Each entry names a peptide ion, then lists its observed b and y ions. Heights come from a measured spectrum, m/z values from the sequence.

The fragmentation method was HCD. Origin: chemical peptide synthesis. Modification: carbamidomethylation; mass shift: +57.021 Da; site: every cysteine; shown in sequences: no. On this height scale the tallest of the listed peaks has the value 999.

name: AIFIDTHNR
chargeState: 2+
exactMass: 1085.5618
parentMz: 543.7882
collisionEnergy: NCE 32
<peak mz="175.119" i="70"/> "y1"
<peak mz="185.128" i="430"/> "b2"
<peak mz="264.138" i="30"/> "y4²⁺"
<peak mz="289.162" i="80"/> "y2"
<peak mz="321.651" i="80"/> "y5²⁺"
<peak mz="332.197" i="260"/> "b3"
<peak mz="378.193" i="170"/> "y6²⁺"
<peak mz="426.221" i="110"/> "y3"
<peak mz="451.728" i="619"/> "y7²⁺"
<peak mz="508.270" i="70"/> "y8²⁺"
<peak mz="527.268" i="500"/> "y4"
<peak mz="642.295" i="999"/> "y5"
<peak mz="755.379" i="559"/> "y6"
<peak mz="902.448" i="899"/> "y7"

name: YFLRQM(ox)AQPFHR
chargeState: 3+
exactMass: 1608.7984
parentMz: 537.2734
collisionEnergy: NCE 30
<peak mz="175.119" i="120"/> "y1"
<peak mz="278.653" i="120"/> "y4²⁺"
<peak mz="311.139" i="130"/> "b2"
<peak mz="312.178" i="40"/> "y2"
<peak mz="354.695" i="10"/> "b5²⁺"
<peak mz="424.223" i="10"/> "b3"
<peak mz="428.213" i="80"/> "b6²⁺"
<peak mz="459.246" i="60"/> "y3"
<peak mz="463.731" i="60"/> "b7²⁺"
<peak mz="527.761" i="40"/> "b8²⁺"
<peak mz="556.299" i="999"/> "y4"
<peak mz="580.324" i="30"/> "b4"
<peak mz="593.799" i="90"/> "y9²⁺"
<peak mz="650.341" i="549"/> "y10²⁺"
<peak mz="684.358" i="70"/> "y5"
<peak mz="708.383" i="30"/> "b5"
<peak mz="723.875" i="310"/> "y11²⁺"
<peak mz="755.395" i="40"/> "y6"
<peak mz="855.418" i="30"/> "b6"
<peak mz="926.455" i="110"/> "b7"
<peak mz="1054.514" i="50"/> "b8"

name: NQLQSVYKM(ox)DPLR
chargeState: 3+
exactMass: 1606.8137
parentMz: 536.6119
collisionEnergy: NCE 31
<peak mz="175.119" i="140"/> "y1"
<peak mz="243.109" i="480"/> "b2"
<peak mz="288.203" i="20"/> "y2"
<peak mz="356.193" i="130"/> "b3"
<peak mz="385.256" i="989"/> "y3"
<peak mz="388.210" i="160"/> "y6²⁺"
<peak mz="469.742" i="300"/> "y7²⁺"
<peak mz="484.251" i="20"/> "b4"
<peak mz="500.283" i="130"/> "y4"
<peak mz="519.276" i="160"/> "y8²⁺"
<peak mz="562.792" i="440"/> "y9²⁺"
<peak mz="626.821" i="519"/> "y10²⁺"
<peak mz="647.318" i="250"/> "y5"
<peak mz="683.363" i="999"/> "y11²⁺"
<peak mz="747.393" i="80"/> "y12²⁺"
<peak mz="775.413" i="150"/> "y6"
<peak mz="938.476" i="200"/> "y7"
<peak mz="1037.545" i="60"/> "y8"
<peak mz="1124.577" i="160"/> "y9"

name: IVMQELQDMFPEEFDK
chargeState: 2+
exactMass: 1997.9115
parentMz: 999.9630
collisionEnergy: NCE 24
<peak mz="147.113" i="30"/> "y1"
<peak mz="213.160" i="150"/> "b2"
<peak mz="262.140" i="80"/> "y2"
<peak mz="344.200" i="40"/> "b3"
<peak mz="409.208" i="140"/> "y3"
<peak mz="472.259" i="80"/> "b4"
<peak mz="538.251" i="70"/> "y4"
<peak mz="601.301" i="240"/> "b5"
<peak mz="667.293" i="30"/> "y5"
<peak mz="714.385" i="140"/> "b6"
<peak mz="764.346" i="999"/> "y6"
<peak mz="828.367" i="80"/> "y13²⁺"
<peak mz="842.444" i="80"/> "b7"
<peak mz="893.887" i="230"/> "y14²⁺"
<peak mz="911.415" i="320"/> "y7"
<peak mz="943.421" i="10"/> "y15²⁺"
<peak mz="957.471" i="100"/> "b8"
<peak mz="1042.455" i="150"/> "y8"
<peak mz="1088.511" i="110"/> "b9"
<peak mz="1157.482" i="300"/> "y9"
<peak mz="1235.580" i="200"/> "b10"
<peak mz="1285.541" i="270"/> "y10"
<peak mz="1398.625" i="200"/> "y11"
<peak mz="1527.667" i="100"/> "y12"
<peak mz="1786.766" i="30"/> "y14"

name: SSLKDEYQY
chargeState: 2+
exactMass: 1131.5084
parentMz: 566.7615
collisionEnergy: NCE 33
<peak mz="175.071" i="200"/> "b2"
<peak mz="182.081" i="999"/> "y1"
<peak mz="310.140" i="70"/> "y2"
<peak mz="416.250" i="50"/> "b4"
<peak mz="476.225" i="60"/> "b8²⁺"
<peak mz="531.277" i="140"/> "b5"
<peak mz="660.320" i="819"/> "b6"
<peak mz="823.383" i="470"/> "b7"
<peak mz="845.368" i="90"/> "y6"
<peak mz="951.442" i="140"/> "b8"
<peak mz="958.452" i="50"/> "y7"

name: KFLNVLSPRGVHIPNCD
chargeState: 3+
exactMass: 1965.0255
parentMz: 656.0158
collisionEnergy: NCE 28
<peak mz="134.045" i="10"/> "y1"
<peak mz="276.171" i="50"/> "b2"
<peak mz="294.075" i="220"/> "y2"
<peak mz="389.255" i="30"/> "b3"
<peak mz="408.118" i="80"/> "y3"
<peak mz="505.171" i="999"/> "y4"
<peak mz="618.255" i="90"/> "y5"
<peak mz="626.299" i="30"/> "y11²⁺"
<peak mz="674.896" i="649"/> "b12²⁺"
<peak mz="682.841" i="50"/> "y12²⁺"
<peak mz="715.450" i="20"/> "b6"
<peak mz="731.438" i="869"/> "b13²⁺"
<peak mz="755.314" i="20"/> "y6"
<peak mz="779.964" i="30"/> "b14²⁺"
<peak mz="789.396" i="70"/> "y14²⁺"
<peak mz="836.986" i="110"/> "b15²⁺"
<peak mz="845.938" i="180"/> "y15²⁺"
<peak mz="919.473" i="190"/> "y16²⁺"

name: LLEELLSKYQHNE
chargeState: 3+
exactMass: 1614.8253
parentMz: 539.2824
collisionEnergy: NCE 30
<peak mz="148.060" i="37"/> "y1"
<peak mz="227.175" i="468"/> "b2"
<peak mz="262.103" i="99"/> "y2"
<peak mz="356.218" i="284"/> "b3"
<peak mz="399.162" i="197"/> "y3"
<peak mz="453.209" i="99"/> "y7²⁺"
<peak mz="485.261" i="136"/> "b4"
<peak mz="509.751" i="148"/> "y8²⁺"
<peak mz="527.221" i="25"/> "y4"
<peak mz="566.293" i="222"/> "y9²⁺"
<peak mz="598.345" i="37"/> "b5"
<peak mz="630.815" i="247"/> "y10²⁺"
<peak mz="690.284" i="136"/> "y5"
<peak mz="695.336" i="999"/> "y11²⁺"
<peak mz="711.429" i="37"/> "b6"
<peak mz="751.878" i="493"/> "y12²⁺"
<peak mz="818.379" i="86"/> "y6"
<peak mz="905.411" i="333"/> "y7"
<peak mz="1018.495" i="160"/> "y8"
<peak mz="1131.579" i="49"/> "y9"

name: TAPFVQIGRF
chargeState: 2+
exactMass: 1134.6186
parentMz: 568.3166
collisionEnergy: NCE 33
<peak mz="166.086" i="10"/> "y1"
<peak mz="173.092" i="140"/> "b2"
<peak mz="270.145" i="20"/> "b3"
<peak mz="322.187" i="20"/> "y2"
<peak mz="360.214" i="10"/> "y6²⁺"
<peak mz="379.209" i="180"/> "y3"
<peak mz="417.213" i="10"/> "b4"
<peak mz="433.748" i="10"/> "y7²⁺"
<peak mz="482.274" i="999"/> "y8²⁺"
<peak mz="492.293" i="210"/> "y4"
<peak mz="517.793" i="20"/> "y9²⁺"
<peak mz="620.352" i="460"/> "y5"
<peak mz="719.420" i="649"/> "y6"
<peak mz="866.488" i="320"/> "y7"
<peak mz="963.541" i="330"/> "y8"

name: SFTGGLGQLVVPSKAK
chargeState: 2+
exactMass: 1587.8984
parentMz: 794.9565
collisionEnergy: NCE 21
<peak mz="147.113" i="40"/> "y1"
<peak mz="218.150" i="80"/> "y2"
<peak mz="235.108" i="20"/> "b2"
<peak mz="346.245" i="20"/> "y3"
<peak mz="450.198" i="20"/> "b5"
<peak mz="530.330" i="999"/> "y5"
<peak mz="563.282" i="90"/> "b6"
<peak mz="598.872" i="40"/> "y12²⁺"
<peak mz="627.382" i="100"/> "y13²⁺"
<peak mz="629.398" i="360"/> "y6"
<peak mz="677.906" i="519"/> "y14²⁺"
<peak mz="728.466" i="230"/> "y7"
<peak mz="748.362" i="100"/> "b8"
<peak mz="841.551" i="140"/> "y8"
<peak mz="861.446" i="140"/> "b9"
<peak mz="960.515" i="220"/> "b10"
<peak mz="969.609" i="120"/> "y9"
<peak mz="1026.631" i="400"/> "y10"
<peak mz="1059.583" i="400"/> "b11"
<peak mz="1196.736" i="30"/> "y12"
<peak mz="1253.758" i="40"/> "y13"
<peak mz="1442.800" i="30"/> "b15"

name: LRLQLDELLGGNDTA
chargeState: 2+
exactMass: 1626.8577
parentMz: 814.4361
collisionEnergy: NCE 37
<peak mz="191.103" i="320"/> "y2"
<peak mz="270.192" i="140"/> "b2"
<peak mz="306.130" i="40"/> "y3"
<peak mz="383.277" i="70"/> "b3"
<peak mz="434.748" i="60"/> "b7²⁺"
<peak mz="491.290" i="30"/> "b8²⁺"
<peak mz="511.335" i="190"/> "b4"
<peak mz="534.215" i="30"/> "y6"
<peak mz="624.419" i="130"/> "b5"
<peak mz="647.299" i="30"/> "y7"
<peak mz="739.446" i="809"/> "b6"
<peak mz="868.489" i="999"/> "b7"
<peak mz="981.573" i="719"/> "b8"
<peak mz="1094.657" i="470"/> "b9"
<peak mz="1151.678" i="210"/> "b10"
<peak mz="1208.700" i="140"/> "b11"
<peak mz="1322.743" i="90"/> "b12"
<peak mz="1437.770" i="110"/> "b13"

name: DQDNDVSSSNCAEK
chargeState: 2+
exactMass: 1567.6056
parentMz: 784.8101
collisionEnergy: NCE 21
<peak mz="147.113" i="67"/> "y1"
<peak mz="244.093" i="226"/> "b2"
<peak mz="276.155" i="53"/> "y2"
<peak mz="347.193" i="53"/> "y3"
<peak mz="359.120" i="107"/> "b3"
<peak mz="473.163" i="67"/> "b4"
<peak mz="507.223" i="53"/> "y4"
<peak mz="588.190" i="200"/> "b5"
<peak mz="621.266" i="80"/> "y5"
<peak mz="663.267" i="40"/> "y12²⁺"
<peak mz="687.258" i="306"/> "b6"
<peak mz="708.298" i="146"/> "y6"
<peak mz="727.297" i="27"/> "y13²⁺"
<peak mz="774.290" i="93"/> "b7"
<peak mz="795.330" i="306"/> "y7"
<peak mz="861.322" i="27"/> "b8"
<peak mz="882.362" i="999"/> "y8"
<peak mz="948.354" i="13"/> "b9"
<peak mz="981.431" i="213"/> "y9"
<peak mz="1062.397" i="13"/> "b10"
<peak mz="1096.458" i="120"/> "y10"
<peak mz="1210.500" i="93"/> "y11"
<peak mz="1222.428" i="27"/> "b11"
<peak mz="1293.465" i="13"/> "b12"
<peak mz="1325.527" i="226"/> "y12"
<peak mz="1422.507" i="40"/> "b13"